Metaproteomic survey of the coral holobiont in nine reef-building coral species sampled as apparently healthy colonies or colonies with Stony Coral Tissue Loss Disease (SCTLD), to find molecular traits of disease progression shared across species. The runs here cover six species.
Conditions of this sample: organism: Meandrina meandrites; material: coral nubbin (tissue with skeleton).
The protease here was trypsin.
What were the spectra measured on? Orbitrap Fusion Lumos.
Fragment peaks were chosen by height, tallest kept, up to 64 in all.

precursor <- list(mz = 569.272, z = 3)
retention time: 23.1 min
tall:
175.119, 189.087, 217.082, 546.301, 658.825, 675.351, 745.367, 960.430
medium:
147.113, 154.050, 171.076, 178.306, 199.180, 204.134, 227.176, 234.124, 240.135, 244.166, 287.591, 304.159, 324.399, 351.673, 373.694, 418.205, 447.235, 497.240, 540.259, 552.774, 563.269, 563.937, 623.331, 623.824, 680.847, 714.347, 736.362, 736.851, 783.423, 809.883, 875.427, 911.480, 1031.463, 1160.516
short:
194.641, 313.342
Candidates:
- SEEN[+0.9840]RITEAEKNER 95%
Modifications: deamidation on N4
Monoisotopic mass: 1704.7915 Da
Backbone bonds with an ion: 11 of 13
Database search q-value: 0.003
Neutral mass: 1704.794 Da
Order not shown by the fragments: R5-T7
Matched peaks:
* 745.367 = y12++
* 189.087 = a2
* 546.301 = y4
* 675.351 = y5
* 960.430 = b8
* 175.119 = y1
* 217.082 = b2
* 418.205 = y3
* 809.883 = y13++
* 875.427 = y7
* 736.851 = y12-NH3++
* 736.362 = y12-H2O++
* 680.847 = y11++
* 373.694 = y6++
* 563.269 = precursor-H2O+++
* 623.331 = y10++
* 1160.516 = b10
* 1031.463 = b9
* 540.259 = y13+++
* 304.159 = y2